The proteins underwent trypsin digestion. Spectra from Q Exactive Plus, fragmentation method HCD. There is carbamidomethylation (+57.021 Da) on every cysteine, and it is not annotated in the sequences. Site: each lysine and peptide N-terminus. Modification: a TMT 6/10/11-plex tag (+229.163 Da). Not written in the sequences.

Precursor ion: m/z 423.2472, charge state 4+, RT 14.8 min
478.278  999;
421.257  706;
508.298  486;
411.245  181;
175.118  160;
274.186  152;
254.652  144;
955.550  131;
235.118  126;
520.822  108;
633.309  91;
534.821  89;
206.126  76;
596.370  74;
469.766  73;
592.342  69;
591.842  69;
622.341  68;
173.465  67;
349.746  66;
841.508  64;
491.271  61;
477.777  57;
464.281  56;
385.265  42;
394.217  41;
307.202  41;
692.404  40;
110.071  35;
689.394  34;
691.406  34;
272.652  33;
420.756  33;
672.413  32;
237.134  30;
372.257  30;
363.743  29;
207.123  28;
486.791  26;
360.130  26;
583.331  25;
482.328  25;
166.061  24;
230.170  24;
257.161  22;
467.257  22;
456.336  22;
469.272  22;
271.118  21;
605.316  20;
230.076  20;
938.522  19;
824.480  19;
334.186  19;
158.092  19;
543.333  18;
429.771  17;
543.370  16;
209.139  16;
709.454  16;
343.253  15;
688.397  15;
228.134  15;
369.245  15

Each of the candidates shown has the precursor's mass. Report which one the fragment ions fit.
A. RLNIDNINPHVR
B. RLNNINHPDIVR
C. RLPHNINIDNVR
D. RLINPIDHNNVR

RLNIDNINPHVR, candidate A.

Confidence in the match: 0.99
Ion assignments:
m/z 110.07: immonium H
m/z 158.09: y1-NH3
m/z 175.12: y1
m/z 206.13: y3++
m/z 207.12: internal PH-CO
m/z 209.14: internal HV-CO
m/z 228.13: internal LN
m/z 230.08: internal DN
m/z 230.17: cleaved tag
m/z 235.12: internal PH
m/z 237.13: internal HV
m/z 254.65: y4++
m/z 257.16: y2-NH3
m/z 274.19: y2
m/z 307.20: b3++
m/z 334.19: internal PHV
m/z 363.74: b4++
m/z 394.22: y3-NH3
m/z 411.25: y3
m/z 421.26: b5++
m/z 469.27: b6-H2O++
m/z 469.77: b6-NH3++
m/z 478.28: b6++
m/z 482.33: b2-NH3
m/z 491.27: y4-NH3
m/z 508.30: y4
m/z 534.82: b7++
m/z 583.33: b8-NH3++
m/z 591.84: b8++
m/z 592.34: b8++ iso1
m/z 596.37: b3-NH3
m/z 605.32: y5-NH3
m/z 622.34: y5
m/z 709.45: b4-NH3
m/z 824.48: b5-NH3
m/z 841.51: b5
m/z 938.52: b6-NH3
m/z 955.55: b6